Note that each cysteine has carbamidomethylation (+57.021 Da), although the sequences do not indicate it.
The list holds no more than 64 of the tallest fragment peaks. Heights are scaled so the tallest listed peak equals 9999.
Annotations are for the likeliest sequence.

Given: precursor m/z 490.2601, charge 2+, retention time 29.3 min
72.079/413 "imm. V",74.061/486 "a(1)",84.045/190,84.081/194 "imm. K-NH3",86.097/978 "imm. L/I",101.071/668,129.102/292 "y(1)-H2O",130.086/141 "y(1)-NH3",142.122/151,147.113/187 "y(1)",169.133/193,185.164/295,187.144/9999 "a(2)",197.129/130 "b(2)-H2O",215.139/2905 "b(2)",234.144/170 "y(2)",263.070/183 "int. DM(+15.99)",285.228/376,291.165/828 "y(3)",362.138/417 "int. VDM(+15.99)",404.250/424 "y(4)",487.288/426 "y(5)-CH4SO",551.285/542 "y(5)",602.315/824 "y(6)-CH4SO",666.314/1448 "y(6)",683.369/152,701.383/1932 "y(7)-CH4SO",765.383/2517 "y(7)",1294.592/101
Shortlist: {"TLVDM(+15.99)IGSK": "99%"}
Modifications: oxidation on M5
Chemical formula: C41H74N10O15S
Calculated monoisotopic mass: 978.5056 Da
Precursor mass error: +0.1 ppm
Share of listed intensity explained: 92%
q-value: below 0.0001
Organism: Sordaria macrospora
Order taken from the database: T1-L2

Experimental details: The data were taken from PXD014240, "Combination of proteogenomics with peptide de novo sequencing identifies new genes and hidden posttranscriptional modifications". The sample analysed here came from Sordaria macrospora. Sample details: strain: R19027 (wild type); genotype: wild type; genome: PRJNA391581; material: mycelium; time: 7 days; medium: BMM liquid medium; method: trypsin digestion, pH 8. Proteins were subjected to digestion with trypsin.